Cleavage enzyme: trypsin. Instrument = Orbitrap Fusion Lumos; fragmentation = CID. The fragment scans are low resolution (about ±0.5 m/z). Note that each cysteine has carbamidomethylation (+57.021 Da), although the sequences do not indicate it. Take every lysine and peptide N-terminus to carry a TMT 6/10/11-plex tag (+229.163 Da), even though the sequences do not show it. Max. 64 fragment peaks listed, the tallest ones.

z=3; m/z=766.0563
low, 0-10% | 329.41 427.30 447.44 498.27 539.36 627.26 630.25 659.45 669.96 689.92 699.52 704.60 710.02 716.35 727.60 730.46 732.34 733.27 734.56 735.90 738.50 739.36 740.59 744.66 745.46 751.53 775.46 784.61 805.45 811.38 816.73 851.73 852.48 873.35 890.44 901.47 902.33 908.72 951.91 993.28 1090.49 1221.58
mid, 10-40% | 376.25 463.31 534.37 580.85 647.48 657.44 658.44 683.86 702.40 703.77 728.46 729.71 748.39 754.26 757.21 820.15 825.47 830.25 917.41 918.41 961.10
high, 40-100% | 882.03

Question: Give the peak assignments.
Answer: 376.25 y1; 463.31 y2; 534.37 y3; 647.48 y4; 689.92 y11++; 703.77 b11++; 730.46 b4-H2O; 748.39 b4; 775.46 y5; 805.45 b5; 825.47 b13++; 882.03 b14++; 901.47 b6-NH3; 917.41 b15++; 951.91 b16-H2O++; 961.10 b16++; 1090.49 b8; 1221.58 b9

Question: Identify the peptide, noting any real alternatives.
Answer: CNMLGLGDMNADQLASK (confidence 99%)

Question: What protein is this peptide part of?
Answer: ATPase GET3 (GET3, O43681), residues 205 to 221.

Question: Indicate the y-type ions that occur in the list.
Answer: y1, y2, y3, y4, y5 and y11.

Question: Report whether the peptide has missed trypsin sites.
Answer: The peptide contains none.

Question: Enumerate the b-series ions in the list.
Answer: b4, b5, b8, b9, b11, b13, b14, b15 and b16.